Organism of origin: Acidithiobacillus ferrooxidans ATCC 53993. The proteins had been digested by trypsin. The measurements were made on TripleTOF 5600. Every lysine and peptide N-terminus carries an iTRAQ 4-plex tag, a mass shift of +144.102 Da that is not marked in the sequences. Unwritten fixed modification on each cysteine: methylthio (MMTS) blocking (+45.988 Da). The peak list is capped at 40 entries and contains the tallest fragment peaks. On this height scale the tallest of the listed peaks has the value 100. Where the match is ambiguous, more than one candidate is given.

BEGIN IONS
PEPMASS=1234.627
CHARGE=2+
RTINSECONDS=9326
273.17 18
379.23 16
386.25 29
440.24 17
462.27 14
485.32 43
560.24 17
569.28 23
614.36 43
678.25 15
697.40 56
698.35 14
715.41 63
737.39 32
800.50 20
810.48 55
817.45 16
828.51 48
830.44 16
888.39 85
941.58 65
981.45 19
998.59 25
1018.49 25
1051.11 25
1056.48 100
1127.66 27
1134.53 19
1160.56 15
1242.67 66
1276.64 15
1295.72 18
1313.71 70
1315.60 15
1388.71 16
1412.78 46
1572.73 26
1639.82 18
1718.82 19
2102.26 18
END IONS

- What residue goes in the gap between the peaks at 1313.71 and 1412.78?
  The peaks are 99.07 apart, matching valine (V) with residue mass 99.07.

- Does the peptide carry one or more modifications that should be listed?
  No, none.

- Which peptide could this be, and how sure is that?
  {"QIVETLLGEDAVPAPLTQEEDG": "99%"}

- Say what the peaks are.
  678.25 = y6+, 888.39 = y8+, 1056.48 = y10+, 273.17 = b1+, 386.25 = b2+, 485.32 = b3+, 614.36 = b4+, 715.41 = b5+, 828.51 = b6+, 941.58 = b7+, 998.59 = b8+, 1127.66 = b9+, 1242.67 = b10+, 1313.71 = b11+, 1412.78 = b12+, 697.40 = b5-H2O+, 810.48 = b6-H2O+, 800.50 = a6+, 379.23 = internal PAPL